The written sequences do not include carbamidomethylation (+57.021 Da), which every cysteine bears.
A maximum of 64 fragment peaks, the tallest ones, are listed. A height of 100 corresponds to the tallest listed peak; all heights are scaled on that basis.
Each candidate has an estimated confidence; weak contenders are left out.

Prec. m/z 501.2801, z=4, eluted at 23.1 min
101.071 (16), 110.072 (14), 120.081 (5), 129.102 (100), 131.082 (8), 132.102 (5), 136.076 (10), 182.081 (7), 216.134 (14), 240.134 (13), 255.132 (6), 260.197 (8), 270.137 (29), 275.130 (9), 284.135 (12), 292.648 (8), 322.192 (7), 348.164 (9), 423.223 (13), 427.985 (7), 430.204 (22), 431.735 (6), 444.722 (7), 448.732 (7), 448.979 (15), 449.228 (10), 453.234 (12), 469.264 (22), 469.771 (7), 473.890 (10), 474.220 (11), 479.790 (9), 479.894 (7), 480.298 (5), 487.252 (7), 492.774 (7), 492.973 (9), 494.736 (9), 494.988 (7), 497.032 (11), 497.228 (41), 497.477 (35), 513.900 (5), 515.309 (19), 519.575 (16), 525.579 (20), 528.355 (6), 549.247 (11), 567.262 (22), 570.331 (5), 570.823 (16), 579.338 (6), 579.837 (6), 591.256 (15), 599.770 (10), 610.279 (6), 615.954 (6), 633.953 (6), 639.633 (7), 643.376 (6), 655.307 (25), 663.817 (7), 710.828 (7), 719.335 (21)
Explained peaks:
y1 132.102
y2 260.197
y8++ 479.790
y9++ 515.309
y10++ 579.338
b2 216.134
b5 528.355
b6 643.376
b6++ 322.192
b8++ 423.223
b9++ 487.252
y10-H2O++ 570.331
y10-NH3++ 570.823
parent-NH3++++ 497.032
imm(Q) 101.071
y10++ 13C 579.837
Match: SKKLADSDQASKVQQQKL
Conf.: good
Modifications: none | Formula: C84H148N26O30 | Calculated monoisotopic mass: 2001.0855 Da | Backbone bonds with an ion: 8 of 17 | Source protein: Nuclear mitotic apparatus protein 1 (NUMA1, Q14980) | Species: Homo sapiens | Observed mass: 2001.091 Da | Order not shown by the fragments: S1-K2, K3-A5, S7-D8, S11-Q16

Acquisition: Material from Homo sapiens was analysed. Sample details: material: prefrontal cortex, sarkosyl-insoluble filament extract; clinical group: FTLD-TDP type C; extract: sarkosyl-insoluble, chymotrypsin digest; fraction: 2. Proteins were subjected to digestion with chymotrypsin. Which instrument and fragmentation? Q Exactive Plus and HCD.